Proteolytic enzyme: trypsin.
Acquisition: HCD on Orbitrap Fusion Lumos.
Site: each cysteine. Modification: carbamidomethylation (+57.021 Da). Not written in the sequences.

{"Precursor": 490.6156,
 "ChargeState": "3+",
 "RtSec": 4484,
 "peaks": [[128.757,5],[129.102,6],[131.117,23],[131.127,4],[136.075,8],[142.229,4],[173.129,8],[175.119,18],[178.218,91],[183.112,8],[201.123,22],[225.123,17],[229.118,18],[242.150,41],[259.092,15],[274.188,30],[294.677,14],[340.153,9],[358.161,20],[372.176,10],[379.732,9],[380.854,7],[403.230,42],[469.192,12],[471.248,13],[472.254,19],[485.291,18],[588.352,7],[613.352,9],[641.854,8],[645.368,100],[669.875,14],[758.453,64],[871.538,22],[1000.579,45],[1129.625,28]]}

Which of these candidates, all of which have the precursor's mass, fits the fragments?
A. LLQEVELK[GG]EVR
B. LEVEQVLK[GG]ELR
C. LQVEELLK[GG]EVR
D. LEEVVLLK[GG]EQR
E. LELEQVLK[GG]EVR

The answer is LQVEELLK[GG]EVR, option C.

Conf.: confident
Peaks accounted for: y1+ 175.119 | y2+ 274.188 | y3+ 403.230 | y4+ 645.368 | y5+ 758.453 | y5++ 379.732 | y6+ 871.538 | y7+ 1000.579 | y8+ 1129.625 | b2+ 242.150 | y10-H2O++ 669.875 | b2-NH3+ 225.123 | int(VE-CO) 201.123 | int(VE) 229.118 | int(EE) 259.092 | int(VEE-H2O) 340.153 | int(VEE) 358.161 | int(EEL) 372.176 | int(VEEL) 471.248